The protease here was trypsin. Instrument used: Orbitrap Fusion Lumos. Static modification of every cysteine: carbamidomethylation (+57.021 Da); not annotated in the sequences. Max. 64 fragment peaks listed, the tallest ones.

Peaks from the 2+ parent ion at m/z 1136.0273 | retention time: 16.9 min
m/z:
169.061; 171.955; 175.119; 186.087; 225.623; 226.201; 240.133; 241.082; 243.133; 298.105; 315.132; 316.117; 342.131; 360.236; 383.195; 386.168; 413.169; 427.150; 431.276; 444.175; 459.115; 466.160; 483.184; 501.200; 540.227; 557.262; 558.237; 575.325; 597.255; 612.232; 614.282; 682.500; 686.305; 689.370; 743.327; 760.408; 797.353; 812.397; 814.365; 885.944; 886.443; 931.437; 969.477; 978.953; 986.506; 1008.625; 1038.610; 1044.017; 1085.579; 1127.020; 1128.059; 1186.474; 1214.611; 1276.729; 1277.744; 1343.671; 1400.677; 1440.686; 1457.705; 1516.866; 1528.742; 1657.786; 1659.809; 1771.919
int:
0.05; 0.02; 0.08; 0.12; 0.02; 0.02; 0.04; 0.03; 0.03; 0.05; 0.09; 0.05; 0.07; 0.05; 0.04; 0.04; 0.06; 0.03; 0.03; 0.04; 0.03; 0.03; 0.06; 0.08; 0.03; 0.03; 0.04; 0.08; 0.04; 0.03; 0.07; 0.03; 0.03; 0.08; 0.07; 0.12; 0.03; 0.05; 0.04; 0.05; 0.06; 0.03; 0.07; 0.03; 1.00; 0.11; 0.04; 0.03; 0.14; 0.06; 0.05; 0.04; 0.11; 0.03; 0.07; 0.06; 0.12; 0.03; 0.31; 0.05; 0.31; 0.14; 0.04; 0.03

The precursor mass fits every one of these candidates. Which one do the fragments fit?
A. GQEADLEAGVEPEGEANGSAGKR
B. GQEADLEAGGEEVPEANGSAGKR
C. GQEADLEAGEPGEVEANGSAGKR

(B)
Ion matches (b and y): 19 for A, 24 for B and 19 for C.

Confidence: 0.99
What each peak is:
| m/z | ion |
|---|---|
| 169.061 | b2-NH3 |
| 175.119 | y1 |
| 186.087 | b2 |
| 243.133 | internal LE |
| 298.105 | b3-NH3 |
| 315.132 | b3 |
| 316.117 | internal EAD |
| 360.236 | y3 |
| 386.168 | b4 |
| 431.276 | y4 |
| 444.175 | internal QEAD |
| 483.184 | b5-H2O |
| 501.200 | b5 |
| 575.325 | y6 |
| 597.255 | b6-NH3 |
| 614.282 | b6 |
| 689.370 | y7 |
| 743.327 | b7 |
| 760.408 | y8 |
| 814.365 | b8 |
| 885.944 | y18++ |
| 886.443 | y18++ 13C |
| 969.477 | y10-NH3 |
| 978.953 | y20++ |
| 986.506 | y10 |
| 1085.579 | y11 |
| 1127.020 | parent-H2O++ |
| 1186.474 | b12 |
| 1214.611 | y12 |
| 1343.671 | y13 |
| 1400.677 | y14 |
| 1440.686 | y15-NH3 |
| 1457.705 | y15 |
| 1528.742 | y16 |
| 1657.786 | y17 |